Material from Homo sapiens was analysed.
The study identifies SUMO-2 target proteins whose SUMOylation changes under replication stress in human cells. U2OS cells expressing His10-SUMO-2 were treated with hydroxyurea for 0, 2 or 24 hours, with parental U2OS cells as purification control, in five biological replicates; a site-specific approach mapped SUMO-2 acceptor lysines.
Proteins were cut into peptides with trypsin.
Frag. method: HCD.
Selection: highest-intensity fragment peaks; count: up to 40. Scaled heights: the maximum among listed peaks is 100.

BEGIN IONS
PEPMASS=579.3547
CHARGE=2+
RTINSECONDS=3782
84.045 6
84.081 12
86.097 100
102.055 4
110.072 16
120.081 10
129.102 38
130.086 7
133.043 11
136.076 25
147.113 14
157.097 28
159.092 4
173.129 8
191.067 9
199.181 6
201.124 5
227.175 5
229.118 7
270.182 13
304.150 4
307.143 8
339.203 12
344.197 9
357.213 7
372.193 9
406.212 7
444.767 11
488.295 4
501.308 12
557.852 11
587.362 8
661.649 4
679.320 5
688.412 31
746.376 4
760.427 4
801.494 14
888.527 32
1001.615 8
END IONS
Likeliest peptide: (+43.01)-LLSITVRNAK (high, 99%)
Modified residues: carbamylation on the N-terminus; Chemical formula: C50H92N16O15; Monoisotopic mass: 1156.6928 Da; Bonds covered: 7 of 9; Species: Homo sapiens
Peaks accounted for:
84.081	imm(K-NH3)
86.097	imm(L/I)
129.102	a1
130.086	y1-NH3
147.113	y1
157.097	b1
201.124	y2-NH3
270.182	b2
339.203	b3-H2O
357.213	b3
444.767	y8^2
488.295	y4
501.308	y9^2
587.362	y5
688.412	y6
801.494	y7
888.527	y8
1001.615	y9